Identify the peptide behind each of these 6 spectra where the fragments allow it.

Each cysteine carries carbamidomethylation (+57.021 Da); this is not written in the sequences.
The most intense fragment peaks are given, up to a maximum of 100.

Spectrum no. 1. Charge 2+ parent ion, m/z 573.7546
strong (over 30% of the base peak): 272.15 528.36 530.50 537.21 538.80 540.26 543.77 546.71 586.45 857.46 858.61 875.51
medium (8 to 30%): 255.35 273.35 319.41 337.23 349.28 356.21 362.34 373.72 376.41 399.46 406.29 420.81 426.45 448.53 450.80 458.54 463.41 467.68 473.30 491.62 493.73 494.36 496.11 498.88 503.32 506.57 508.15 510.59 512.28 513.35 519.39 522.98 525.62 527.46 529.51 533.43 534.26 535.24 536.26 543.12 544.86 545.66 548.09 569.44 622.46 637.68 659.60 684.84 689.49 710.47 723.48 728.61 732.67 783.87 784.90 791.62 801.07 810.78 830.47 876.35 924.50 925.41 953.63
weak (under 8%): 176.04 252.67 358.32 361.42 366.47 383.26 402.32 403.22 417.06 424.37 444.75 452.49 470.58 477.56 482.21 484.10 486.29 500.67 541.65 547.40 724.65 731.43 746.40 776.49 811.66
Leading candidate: [Acetyl]-M[Oxidation]VFT[Phospho]EKPR isolated at M+1
Posterior probability: 0.99
Measured neutral mass: 1145.495 Da (M+1 peak)
Ions assigned:
- 272.15: y2
- 710.47: y5
- 857.46: y6
- 746.40: b5
- 383.26: y3-NH3
- 519.39: b4-H3PO4
- 776.49: b6-H3PO4
- 858.61: y6 13C

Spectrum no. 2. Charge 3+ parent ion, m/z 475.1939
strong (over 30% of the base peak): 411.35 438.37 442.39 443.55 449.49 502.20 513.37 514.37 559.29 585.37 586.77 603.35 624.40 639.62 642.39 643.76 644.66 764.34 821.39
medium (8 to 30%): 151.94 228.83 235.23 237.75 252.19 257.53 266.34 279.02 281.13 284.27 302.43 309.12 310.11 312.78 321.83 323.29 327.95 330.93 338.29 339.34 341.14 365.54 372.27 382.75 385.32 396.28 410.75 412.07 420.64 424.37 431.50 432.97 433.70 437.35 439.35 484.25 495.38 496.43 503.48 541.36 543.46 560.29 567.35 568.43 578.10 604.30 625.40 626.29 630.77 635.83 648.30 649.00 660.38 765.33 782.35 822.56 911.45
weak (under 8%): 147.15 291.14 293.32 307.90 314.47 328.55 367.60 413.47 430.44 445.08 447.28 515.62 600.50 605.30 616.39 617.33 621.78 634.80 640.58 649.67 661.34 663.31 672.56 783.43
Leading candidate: K[Acetyl]EVDS[Phospho]TGK[Acetyl]S[Phospho]TK
Posterior probability: 0.85
Could also be: K[Acetyl]EVDS[Phospho]TGKST[Phospho]K[Acetyl] (confidence 0.05)
Too few site-determining ions to place the modification firmly.
Error: -5.8 ppm
Measured neutral mass: 1422.560 Da
Ions assigned for the first candidate:
- 147.15: y1
- 585.37: y4
- 293.32: y4(2+)
- 642.39: y5
- 321.83: y5(2+)
- 372.27: y6(2+)
- 513.37: y8(2+)
- 341.14: b5(2+)
- 782.35: b6
- 639.62: b10(2+)
- 567.35: y4-H2O
- 663.31: b5-H2O
- 411.35: b7-H2O(2+)
- 442.39: parent-H3PO4(3+)
- 783.43: b6 13C

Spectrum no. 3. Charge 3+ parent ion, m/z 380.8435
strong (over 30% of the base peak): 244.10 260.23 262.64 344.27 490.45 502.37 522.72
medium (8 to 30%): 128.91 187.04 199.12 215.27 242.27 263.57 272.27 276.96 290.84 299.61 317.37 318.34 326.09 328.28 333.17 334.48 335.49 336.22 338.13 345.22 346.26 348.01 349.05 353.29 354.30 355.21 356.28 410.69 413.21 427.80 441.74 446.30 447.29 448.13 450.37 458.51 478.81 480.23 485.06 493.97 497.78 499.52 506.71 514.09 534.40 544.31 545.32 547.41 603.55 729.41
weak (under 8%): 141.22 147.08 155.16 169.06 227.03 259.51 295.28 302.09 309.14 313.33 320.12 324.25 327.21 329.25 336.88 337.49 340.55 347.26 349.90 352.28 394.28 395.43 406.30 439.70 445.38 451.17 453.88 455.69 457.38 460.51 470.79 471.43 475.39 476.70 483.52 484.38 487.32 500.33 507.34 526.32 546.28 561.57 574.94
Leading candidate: no peptide assigned
Measured neutral mass: 1139.509 Da

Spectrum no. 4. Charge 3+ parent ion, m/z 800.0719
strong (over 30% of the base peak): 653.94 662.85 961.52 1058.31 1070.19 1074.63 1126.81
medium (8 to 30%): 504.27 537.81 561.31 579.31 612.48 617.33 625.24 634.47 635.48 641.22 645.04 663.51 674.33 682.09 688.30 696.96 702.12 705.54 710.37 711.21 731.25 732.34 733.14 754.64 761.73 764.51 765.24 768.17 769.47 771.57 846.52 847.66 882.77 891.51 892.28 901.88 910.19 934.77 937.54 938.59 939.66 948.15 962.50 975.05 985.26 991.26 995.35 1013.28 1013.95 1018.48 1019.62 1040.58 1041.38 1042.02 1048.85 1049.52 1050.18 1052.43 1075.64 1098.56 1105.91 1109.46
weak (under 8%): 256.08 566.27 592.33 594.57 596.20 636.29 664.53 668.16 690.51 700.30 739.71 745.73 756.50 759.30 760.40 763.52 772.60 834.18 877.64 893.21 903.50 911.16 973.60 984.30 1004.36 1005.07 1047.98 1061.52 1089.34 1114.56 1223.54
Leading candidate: WNQS[Phospho]KLTNIIAAK[Acetyl]VET[Phospho]PIK[Acetyl]
Posterior probability: 0.35
Could also be: [Acetyl]-WNQS[Phospho]K[Acetyl]LTNIIAAKVET[Phospho]PIK (confidence 0.30); WNQS[Phospho]K[Acetyl]LTNIIAAKVET[Phospho]PIK[Acetyl] (confidence 0.20); WNQSKLT[Phospho]NIIAAK[Acetyl]VET[Phospho]PIK[Acetyl] (confidence 0.10)
Too few site-determining ions to place the modification firmly.
Measured neutral mass: 2397.194 Da
Ions assigned for the first candidate:
- 617.33: y10(2+)
- 596.20: b4
- 1052.43: b8
- 910.19: b15(2+)
- 710.37: y6-H3PO4
- 961.52: y7-NH3
- 682.09: y12-H3PO4(2+)
- 1049.52: y8 or y17(2+)
- 962.50: y7-NH3 13C

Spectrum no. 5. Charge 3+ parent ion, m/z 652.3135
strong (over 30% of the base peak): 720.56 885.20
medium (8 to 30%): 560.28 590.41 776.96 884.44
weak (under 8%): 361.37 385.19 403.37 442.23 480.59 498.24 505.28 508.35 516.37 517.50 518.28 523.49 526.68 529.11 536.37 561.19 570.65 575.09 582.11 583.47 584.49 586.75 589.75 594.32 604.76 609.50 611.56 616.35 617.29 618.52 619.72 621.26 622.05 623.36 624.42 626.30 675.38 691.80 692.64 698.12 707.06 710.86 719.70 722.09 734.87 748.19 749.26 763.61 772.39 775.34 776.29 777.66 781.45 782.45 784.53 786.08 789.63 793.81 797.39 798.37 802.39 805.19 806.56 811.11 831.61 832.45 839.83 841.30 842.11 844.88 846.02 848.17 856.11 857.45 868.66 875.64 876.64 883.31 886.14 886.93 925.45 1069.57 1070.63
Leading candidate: [Acetyl]-MVK[Acetyl]QILSDRT[Phospho]GLY[Phospho]GK isolated at M+2
Posterior probability: 0.75
Could also be: [Acetyl]-MVK[Acetyl]QILS[Phospho]DRTGLY[Phospho]GK isolated at M+2 (confidence 0.15)
Too few site-determining ions to place the modification firmly.
Measured neutral mass: 1953.919 Da (M+2 peak)
Ions assigned for the first candidate:
- 560.28: y4
- 617.29: y5
- 691.80: y11(2+)
- 884.44: b7
- 875.64: b13(2+)
- 561.19: y4 13C

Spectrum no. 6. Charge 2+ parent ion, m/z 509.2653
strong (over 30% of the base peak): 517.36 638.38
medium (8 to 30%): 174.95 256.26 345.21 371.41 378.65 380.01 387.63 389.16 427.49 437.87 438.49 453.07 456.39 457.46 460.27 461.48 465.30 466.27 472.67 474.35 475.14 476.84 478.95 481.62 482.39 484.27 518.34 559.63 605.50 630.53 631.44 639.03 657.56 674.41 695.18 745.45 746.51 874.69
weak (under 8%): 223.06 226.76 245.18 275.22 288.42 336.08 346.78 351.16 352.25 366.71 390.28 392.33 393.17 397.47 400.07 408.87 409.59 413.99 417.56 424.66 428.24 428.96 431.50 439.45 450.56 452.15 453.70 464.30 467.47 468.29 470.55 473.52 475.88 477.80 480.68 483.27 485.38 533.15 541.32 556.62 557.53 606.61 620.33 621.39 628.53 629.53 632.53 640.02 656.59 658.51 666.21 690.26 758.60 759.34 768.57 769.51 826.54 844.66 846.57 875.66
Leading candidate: [Acetyl]-S[Phospho]K[Acetyl]PGPVIR
Posterior probability: 0.99
Error: +10.3 ppm
Measured neutral mass: 1016.516 Da
Ions assigned:
- 174.95: y1
- 484.27: y4
- 541.32: y5
- 638.38: y6
- 380.01: b2
- 533.15: b5-H3PO4
- 745.45: b7-H3PO4
- 485.38: y4 13C
- 746.51: b7-H3PO4 13C

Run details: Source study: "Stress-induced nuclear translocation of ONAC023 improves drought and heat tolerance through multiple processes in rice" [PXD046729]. The sample under study is from Oryza sativa. The study asks how the rice NAC transcription factor ONAC023 is moved into the nucleus under drought and heat stress. Anti-FLAG immunoprecipitation followed by mass spectrometry was done on seedlings of a line overexpressing FLAG-tagged ONAC023 and on wild-type seedlings, after drought or heat stress, in two repeats, to find interacting proteins. These spectra were measured on LTQ Orbitrap Velos. The fragment scans are low resolution (about ±0.5 m/z).